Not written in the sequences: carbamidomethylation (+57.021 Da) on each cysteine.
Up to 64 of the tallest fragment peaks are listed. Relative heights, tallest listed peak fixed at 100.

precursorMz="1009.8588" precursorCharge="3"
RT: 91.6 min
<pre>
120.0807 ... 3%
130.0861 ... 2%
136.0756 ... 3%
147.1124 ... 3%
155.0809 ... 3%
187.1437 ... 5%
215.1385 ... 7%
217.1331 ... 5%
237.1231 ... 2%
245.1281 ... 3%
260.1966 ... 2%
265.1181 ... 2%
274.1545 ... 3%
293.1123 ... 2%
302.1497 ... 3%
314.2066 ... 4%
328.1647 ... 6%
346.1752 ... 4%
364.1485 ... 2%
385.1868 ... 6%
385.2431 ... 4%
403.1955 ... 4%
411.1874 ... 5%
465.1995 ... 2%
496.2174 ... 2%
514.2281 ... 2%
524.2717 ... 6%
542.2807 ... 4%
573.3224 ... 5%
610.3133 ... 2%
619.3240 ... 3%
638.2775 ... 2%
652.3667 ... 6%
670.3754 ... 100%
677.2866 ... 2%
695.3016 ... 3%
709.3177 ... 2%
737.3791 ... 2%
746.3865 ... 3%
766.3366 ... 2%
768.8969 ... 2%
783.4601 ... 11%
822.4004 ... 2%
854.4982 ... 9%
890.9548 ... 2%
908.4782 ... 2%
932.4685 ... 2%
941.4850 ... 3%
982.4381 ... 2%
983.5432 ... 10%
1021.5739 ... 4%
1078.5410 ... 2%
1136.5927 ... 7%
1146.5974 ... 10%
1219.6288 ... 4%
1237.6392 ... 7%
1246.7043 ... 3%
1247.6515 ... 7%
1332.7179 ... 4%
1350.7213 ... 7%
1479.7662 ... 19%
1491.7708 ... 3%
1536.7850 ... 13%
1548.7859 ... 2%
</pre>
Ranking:
#1 TLVAIGTHDLDTLEGPFTYEALPPSEIK (prob. 99%)
Mods: none; Error: +1.9 ppm; Intensity explained: 91%; Bond coverage: 19 of 27; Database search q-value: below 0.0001; Protein match: phenylalanine--tRNA ligase (AXG93_3340s1210, A0A176VSH9); Residues: 205-232
Fragment matches:
- F immonium, 120.0807
- y1-NH3, 130.0861
- Y immonium, 136.0756
- y1, 147.1124
- int. GP, 155.0809
- a2, 187.1437
- b2, 215.1385
- int. PF-CO, 217.1331
- int. TY-CO, 237.1231
- int. PF, 245.1281
- y2, 260.1966
- int. TY, 265.1181
- int. YE, 293.1123
- int. GPF, 302.1497
- b3, 314.2066
- int. PFT-H2O, 328.1647
- int. PFT, 346.1752
- int. YEA, 364.1485
- b4, 385.2431
- int. GPFT, 403.1955
- int. PPSE, 411.1874
- int. TYEA, 465.1995
- int. PPSEI, 524.2717
- y5, 573.3224
- b12-H2O^2+, 610.3133
- b12^2+, 619.3240
- int. PFTYE, 638.2775
- y6-H2O, 652.3667
- y6, 670.3754
- int. PFTYEA, 709.3177
- y13-H2O^2+, 737.3791
- y13^2+, 746.3865
- b15^2+, 768.8969
- y7, 783.4601
- y8, 854.4982
- b17^2+, 890.9548
- b9, 908.4782
- b18-H2O^2+, 932.4685
- b18^2+, 941.4850
- y9, 983.5432
- b10, 1021.5739
- b11, 1136.5927
- y10, 1146.5974
- b12-H2O, 1219.6288
- b12, 1237.6392
- y11, 1247.6515
- b13-H2O, 1332.7179
- b13, 1350.7213
- b14, 1479.7662
- y13, 1491.7708
- b15, 1536.7850
- y14, 1548.7859

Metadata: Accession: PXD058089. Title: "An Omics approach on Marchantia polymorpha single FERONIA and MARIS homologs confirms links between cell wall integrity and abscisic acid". organism=Marchantia polymorpha. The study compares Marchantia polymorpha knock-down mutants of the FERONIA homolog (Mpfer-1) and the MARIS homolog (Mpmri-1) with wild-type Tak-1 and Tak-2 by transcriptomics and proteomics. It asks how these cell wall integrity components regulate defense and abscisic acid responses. Recorded for this sample: run type: fraction series; material: thallus with rhizoids; pooled conditions: Tak-1, Tak-2, Mpfer-1, Mpmri-1; extract: strong cation exchange fractionation; fraction: SCX fraction 8. Protein cleavage by trypsin. Mass spectrometer Q Exactive Plus, fragmentation HCD.